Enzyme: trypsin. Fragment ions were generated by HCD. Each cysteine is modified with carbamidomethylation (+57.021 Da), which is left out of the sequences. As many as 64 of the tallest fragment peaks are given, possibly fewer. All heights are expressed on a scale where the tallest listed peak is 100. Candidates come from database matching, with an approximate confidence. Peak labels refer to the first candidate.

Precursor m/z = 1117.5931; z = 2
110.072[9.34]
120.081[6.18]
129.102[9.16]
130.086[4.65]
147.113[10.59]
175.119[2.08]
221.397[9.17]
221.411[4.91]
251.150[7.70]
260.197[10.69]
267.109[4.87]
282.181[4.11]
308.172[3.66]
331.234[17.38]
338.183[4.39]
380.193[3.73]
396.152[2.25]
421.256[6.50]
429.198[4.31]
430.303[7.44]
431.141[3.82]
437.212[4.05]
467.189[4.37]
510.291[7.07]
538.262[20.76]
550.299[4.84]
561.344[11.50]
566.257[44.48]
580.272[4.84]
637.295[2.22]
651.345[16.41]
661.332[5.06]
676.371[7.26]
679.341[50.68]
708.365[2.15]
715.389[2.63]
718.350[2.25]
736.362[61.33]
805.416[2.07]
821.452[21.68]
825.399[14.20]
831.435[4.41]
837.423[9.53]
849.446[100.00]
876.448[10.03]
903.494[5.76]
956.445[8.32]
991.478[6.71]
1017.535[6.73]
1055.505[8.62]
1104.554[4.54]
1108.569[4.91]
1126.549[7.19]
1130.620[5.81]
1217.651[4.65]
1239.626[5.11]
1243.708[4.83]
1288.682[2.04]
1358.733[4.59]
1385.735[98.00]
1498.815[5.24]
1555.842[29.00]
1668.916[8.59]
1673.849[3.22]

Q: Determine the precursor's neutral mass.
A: The neutral mass is 2233.172 Da, from (m/z − 1.00728) × 2.

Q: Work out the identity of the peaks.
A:
- y1 +K, 147.113
- y2 +L, 260.197
- y3 +A, 331.234
- y4 +V, 430.303
- y5 +M, 561.344
- y6 +D, 676.371
- y7 +E, 805.416
- y8 +A, 876.448
- y9 +D, 991.478
- y10 +L, 1104.554
- y11 +L, 1217.651
- y12 +A, 1288.682
- y13 +P, 1385.735
- y14 +I, 1498.815
- y15 +G, 1555.842
- y16 +L, 1668.916
- y17^2+ +H, 903.494
- b4, 429.198
- b5 +H, 566.257
- b6 +L, 679.341
- b7 +G, 736.362
- b8 +I, 849.446
- b10 +PA, 1017.535
- b11 +L, 1130.620
- b12 +L, 1243.708
- b13 +D, 1358.733
- b14^2+ +A, 715.389
- b16 +ED, 1673.849
- b16^2+, 837.423
- y1-H2O, 129.102
- y1-NH3, 130.086
- b6-H2O, 661.332
- b7-H2O, 718.350
- b8-H2O, 831.435
- a5, 538.262
- a6, 651.345
- a7, 708.365
- a8, 821.452
- int(HL), 251.150
- int(EH), 267.109
- int(IPA), 282.181
- int(HLG), 308.172
- int(EHL), 380.193
- int(EEH), 396.152
- int(HLGI), 421.256
- int(DAED), 431.141
- int(EHLG), 437.212
- int(AEEH), 467.189
- int(PALLD), 510.291
- immonium H, 110.072

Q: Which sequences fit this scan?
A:
  VAEEHLGIPALLDAEDMVALK, almost certain

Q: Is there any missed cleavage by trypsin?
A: None were missed.